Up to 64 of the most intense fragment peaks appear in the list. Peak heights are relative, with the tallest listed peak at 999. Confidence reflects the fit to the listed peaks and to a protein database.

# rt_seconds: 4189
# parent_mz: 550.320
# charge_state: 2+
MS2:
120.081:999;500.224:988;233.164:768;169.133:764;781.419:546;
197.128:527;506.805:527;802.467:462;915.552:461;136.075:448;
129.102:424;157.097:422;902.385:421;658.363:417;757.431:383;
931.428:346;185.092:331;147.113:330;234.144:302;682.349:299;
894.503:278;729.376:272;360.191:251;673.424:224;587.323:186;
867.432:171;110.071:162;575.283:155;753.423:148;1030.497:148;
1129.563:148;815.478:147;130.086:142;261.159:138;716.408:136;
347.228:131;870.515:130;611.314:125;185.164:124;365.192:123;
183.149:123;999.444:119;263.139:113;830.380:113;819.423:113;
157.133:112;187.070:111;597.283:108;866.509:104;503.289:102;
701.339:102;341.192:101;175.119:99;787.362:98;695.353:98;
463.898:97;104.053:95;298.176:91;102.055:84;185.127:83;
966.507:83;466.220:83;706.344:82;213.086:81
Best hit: SPLENVLLSK (99%)
Formula: C49H86N12O16 | Theoretical neutral mass: 1098.6285 Da | Explained intensity: 25%
Annotated peaks:
Imm-E: 102.055
y1-H2O: 129.102
y1-NH3: 130.086
y1: 147.113
a2: 157.097
b2: 185.092
y2: 234.144
b3: 298.176
y3: 347.228
y9++: 506.805
y6: 673.424
y7: 802.467
y8: 915.552
Likely interfering peptide: RPELDAVIVANNIAR, charge 3, m/z 550.98; its peaks: y1 175.119, y5 587.323, b5 611.314, y6 658.363, b6 682.349, y7 757.431, b7 781.419, y8 870.515, b8 894.503

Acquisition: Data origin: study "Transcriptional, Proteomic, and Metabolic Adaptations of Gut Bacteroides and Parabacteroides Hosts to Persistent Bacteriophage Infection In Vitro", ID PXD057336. Digestion was done with trypsin. The fragmentation method was HCD, and the measurements were made on Orbitrap Exploris 480.